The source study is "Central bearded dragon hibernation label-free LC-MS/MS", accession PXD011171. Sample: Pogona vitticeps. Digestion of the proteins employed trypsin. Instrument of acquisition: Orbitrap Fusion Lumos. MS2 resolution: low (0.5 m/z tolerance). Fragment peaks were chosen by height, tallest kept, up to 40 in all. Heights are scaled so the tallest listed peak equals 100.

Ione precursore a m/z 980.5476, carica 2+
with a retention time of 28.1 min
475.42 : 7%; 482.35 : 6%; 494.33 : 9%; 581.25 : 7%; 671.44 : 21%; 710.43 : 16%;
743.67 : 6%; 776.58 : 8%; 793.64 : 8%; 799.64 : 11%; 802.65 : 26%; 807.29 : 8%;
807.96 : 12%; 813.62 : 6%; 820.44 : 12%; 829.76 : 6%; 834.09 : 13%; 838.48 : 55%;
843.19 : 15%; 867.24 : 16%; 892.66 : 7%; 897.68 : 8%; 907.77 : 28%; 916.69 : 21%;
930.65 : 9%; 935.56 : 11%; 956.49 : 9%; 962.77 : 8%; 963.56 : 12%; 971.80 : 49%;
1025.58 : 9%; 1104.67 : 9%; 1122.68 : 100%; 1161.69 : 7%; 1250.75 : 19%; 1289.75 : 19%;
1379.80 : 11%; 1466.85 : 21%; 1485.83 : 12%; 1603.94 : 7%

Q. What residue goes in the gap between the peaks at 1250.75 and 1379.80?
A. The gap amounts to 129.05; the matching residue is glutamate (E) at residue mass 129.04.

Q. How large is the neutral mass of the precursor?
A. M = (m/z − 1.00728) × 2 = 1959.081 Da.

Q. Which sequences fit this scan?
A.
  VKEHSEKPPEKPVKAEK (near certain, 99%)

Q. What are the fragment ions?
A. 1122.68 -> y(10), 838.48 -> b(7), 971.80 -> p-H2O 2+, 907.77 -> b(16) 2+, 802.65 -> y(14) 2+, 1466.85 -> y(13), 671.44 -> y(6), 1289.75 -> b(11), 1250.75 -> y(11), 867.24 -> y(15) 2+, 710.43 -> b(6), 843.19 -> b(15) 2+, 820.44 -> b(7)-H2O, 1485.83 -> b(13), 935.56 -> b(8), 1379.80 -> y(12), 799.64 -> y(7), 1104.67 -> y(10)-H2O, 1025.58 -> y(9), 494.33 -> b(4), 793.64 -> y(14)-H2O 2+, 475.42 -> y(4), 1161.69 -> b(10), 1603.94 -> y(14), 581.25 -> b(5), 743.67 -> b(13) 2+

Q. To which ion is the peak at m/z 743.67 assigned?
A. The ion at m/z 743.67 is b(13) 2+, corresponding to the first 13 residues (VKEHSEKPPEKPV), charge 2+.

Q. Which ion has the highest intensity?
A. m/z 1122.68 = y(10); the last 10 residues (PPEKPVKAEK), charge 1+.